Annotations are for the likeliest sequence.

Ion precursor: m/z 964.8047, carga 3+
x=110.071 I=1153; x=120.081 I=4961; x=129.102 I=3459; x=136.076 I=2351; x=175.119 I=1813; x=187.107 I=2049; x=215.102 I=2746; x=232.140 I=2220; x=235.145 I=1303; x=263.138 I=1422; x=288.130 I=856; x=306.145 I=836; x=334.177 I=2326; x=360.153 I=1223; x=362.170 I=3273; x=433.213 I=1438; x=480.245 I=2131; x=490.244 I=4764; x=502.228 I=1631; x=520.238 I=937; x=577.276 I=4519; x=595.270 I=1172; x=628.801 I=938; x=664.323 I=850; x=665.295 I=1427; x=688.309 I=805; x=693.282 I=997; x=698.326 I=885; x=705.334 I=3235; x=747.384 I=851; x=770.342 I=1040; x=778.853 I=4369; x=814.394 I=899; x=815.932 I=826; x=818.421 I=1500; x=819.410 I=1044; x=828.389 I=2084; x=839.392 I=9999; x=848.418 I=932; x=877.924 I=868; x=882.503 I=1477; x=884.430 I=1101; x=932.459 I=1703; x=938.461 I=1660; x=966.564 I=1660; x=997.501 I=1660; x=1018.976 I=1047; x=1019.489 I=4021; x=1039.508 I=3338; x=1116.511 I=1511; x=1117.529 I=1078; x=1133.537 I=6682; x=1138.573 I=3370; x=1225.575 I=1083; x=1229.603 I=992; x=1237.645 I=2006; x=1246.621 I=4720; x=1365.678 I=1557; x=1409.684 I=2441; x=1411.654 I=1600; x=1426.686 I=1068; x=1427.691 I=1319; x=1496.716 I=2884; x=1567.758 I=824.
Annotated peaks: 480.245 -> y4 | 595.270 -> y5 | 839.392 -> y7 | 938.461 -> y8 | 1039.508 -> y9 | 1138.573 -> y10 | 1237.645 -> y11 | 698.326 -> b6 | 884.430 -> b8 | 628.801 -> b12^2 | 664.323 -> b13^2 | 778.853 -> b15^2 | 828.389 -> b16^2 | 877.924 -> b17^2 | 129.102 -> y1-18 | 770.342 -> b15-17^2 | 360.153 -> internal-PFD | 110.071 -> immonium H | 120.081 -> immonium F
Peptide call: MKETAHSVLGSDANDVVVTVPFDFGEK
Chance of being right: 0.99
Calculated mass: 2891.4011 Da
Matched intensity: 35%
Cleavages seen: 12 of 26
Species: Mus musculus
Measured neutral mass: 2891.392 Da
Apparently also in the isolation window: DVFASYLNSNIQSPSMR, 2+, precursor 964.96. Ions: 175.119 -> y1 | 215.102 -> b2 | 362.170 -> b3 | 490.244 -> y4 | 520.238 -> b5 | 577.276 -> y5 | 705.334 -> y6 | 818.421 -> y7 | 932.459 -> y8 | 1019.489 -> y9 | 1133.537 -> y10 | 1246.621 -> y11 | 1409.684 -> y12 | 1496.716 -> y13 | 1567.758 -> y14

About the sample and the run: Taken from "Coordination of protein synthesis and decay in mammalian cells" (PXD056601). Organism of origin: Mus musculus. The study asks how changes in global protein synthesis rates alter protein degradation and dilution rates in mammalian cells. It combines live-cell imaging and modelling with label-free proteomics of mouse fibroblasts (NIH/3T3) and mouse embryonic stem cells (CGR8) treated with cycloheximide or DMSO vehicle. Cleaved with trypsin. Which instrument and fragmentation? Orbitrap Exploris 480 and HCD.